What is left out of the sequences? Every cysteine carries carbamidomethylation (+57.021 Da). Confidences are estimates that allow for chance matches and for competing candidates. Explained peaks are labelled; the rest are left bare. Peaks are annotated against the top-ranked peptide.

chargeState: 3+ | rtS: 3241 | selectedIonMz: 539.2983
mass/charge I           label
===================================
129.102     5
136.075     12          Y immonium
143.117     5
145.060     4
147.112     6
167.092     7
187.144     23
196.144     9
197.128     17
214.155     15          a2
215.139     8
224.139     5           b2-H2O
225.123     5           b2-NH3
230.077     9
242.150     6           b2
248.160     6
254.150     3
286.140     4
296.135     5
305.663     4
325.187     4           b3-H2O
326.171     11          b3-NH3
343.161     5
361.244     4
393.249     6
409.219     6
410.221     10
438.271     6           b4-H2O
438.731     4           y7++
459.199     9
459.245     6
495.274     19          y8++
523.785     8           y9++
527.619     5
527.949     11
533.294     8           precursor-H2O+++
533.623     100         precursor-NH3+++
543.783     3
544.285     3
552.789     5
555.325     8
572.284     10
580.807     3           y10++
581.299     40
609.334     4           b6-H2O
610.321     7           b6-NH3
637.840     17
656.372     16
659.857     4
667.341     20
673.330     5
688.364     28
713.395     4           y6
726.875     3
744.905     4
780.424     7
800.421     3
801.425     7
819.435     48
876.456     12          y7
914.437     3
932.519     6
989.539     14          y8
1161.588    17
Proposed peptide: QLTLNGIYTHITKN - 0.90
PTMs: none
Elemental formula: C72H118N20O22
Calculated mass: 1614.8730 Da
Precursor error: +0.1 ppm
Matched intensity: 36%
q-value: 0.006
Protein match: Forkhead box protein K2 (FOXK2, Q01167)
Protein's organism: Homo sapiens
Measured neutral mass: 1614.873 Da
Termini: one end was not made by the enzyme

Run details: The biological source of the sample is Homo sapiens. Experimental condition: material: immunoprecipitated FOXK2 protein; extract: FOXK2 immunoprecipitation, S-Trap digest. The protease here was trypsin. Spectra from Orbitrap Fusion Lumos, fragmentation method HCD.